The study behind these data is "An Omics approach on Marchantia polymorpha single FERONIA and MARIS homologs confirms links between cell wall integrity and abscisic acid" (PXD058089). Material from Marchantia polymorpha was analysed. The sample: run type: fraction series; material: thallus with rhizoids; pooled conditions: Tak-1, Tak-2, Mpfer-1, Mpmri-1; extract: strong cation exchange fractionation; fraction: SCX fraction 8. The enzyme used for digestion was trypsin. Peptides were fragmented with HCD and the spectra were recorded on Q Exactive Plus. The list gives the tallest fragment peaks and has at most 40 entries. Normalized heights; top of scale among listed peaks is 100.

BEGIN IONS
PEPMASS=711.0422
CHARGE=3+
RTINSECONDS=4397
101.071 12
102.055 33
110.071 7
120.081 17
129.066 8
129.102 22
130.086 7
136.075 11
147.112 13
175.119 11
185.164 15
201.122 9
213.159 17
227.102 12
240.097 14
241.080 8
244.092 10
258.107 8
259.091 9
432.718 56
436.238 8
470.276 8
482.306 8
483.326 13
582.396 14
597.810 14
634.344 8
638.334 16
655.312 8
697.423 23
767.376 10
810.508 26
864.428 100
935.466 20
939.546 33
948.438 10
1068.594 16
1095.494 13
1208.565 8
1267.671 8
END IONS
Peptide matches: {"KGLALVDIEEQAPETTTSTK": 0.99}
Modified residues: none
Chemical formula: C91H155N23O35
Mass error: -0.4 ppm
Share of listed intensity explained: 80%
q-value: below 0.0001
Species: Marchantia polymorpha
Neutral mass: 2130.105 Da
Order not shown by the fragments: K1-L5, T17-T19
Fragment assignments:
* 147.112 = y1
* 436.238 = y4
* 638.334 = y6
* 767.376 = y7
* 864.428 = y8
* 432.718 = y8^2+
* 935.466 = y9
* 483.326 = b5
* 582.396 = b6
* 697.423 = b7
* 810.508 = b8
* 939.546 = b9
* 470.276 = b9^2+
* 1068.594 = b10
* 1267.671 = b12
* 634.344 = b12^2+
* 129.102 = y1-H2O
* 130.086 = y1-NH3
* 185.164 = int LV-CO
* 213.159 = int LV
* 227.102 = int PE
* 240.097 = int EQ-H2O
* 241.080 = int EE-H2O
* 258.107 = int EQ
* 259.091 = int EE
* 101.071 = Q immonium
* 102.055 = E immonium